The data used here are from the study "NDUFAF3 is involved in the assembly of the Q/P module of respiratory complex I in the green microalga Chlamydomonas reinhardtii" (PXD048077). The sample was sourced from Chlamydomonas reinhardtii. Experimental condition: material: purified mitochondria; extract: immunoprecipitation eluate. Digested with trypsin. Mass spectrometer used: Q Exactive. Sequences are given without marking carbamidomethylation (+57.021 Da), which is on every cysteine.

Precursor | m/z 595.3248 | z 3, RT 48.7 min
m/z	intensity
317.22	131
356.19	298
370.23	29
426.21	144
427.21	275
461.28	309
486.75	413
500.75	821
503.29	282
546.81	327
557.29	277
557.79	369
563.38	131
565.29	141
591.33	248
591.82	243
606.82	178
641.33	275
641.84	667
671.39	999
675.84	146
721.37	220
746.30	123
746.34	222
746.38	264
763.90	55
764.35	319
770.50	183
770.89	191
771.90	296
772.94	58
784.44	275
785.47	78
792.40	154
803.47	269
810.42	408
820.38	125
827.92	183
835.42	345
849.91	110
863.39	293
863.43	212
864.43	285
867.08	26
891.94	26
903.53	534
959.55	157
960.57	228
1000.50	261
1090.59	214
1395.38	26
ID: IYRDDTVHLPAWAVK (probable)
PTMs: none | Precursor error: +6.1 ppm | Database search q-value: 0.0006 | From protein: Putative NADH:ubiquinone oxidoreductase 39 kDa subunit (CHLRE_10g434450v5, Q6V506) | Protein positions: 288-302 | Taxon: Chlamydomonas reinhardtii | Order not shown by the fragments: I1-T6, P10-A11, A13-K15
Marked peaks: 317.22 -> y3; 503.29 -> y4; 671.39 -> y6; 461.28 -> y8++; 764.35 -> b6; 863.43 -> b7; 1000.50 -> b8; 500.75 -> b8++; 557.29 -> b9++; 641.33 -> b11++; 746.34 -> b6-H2O; 810.42 -> b14-H2O++; 426.21 -> int(PAWA)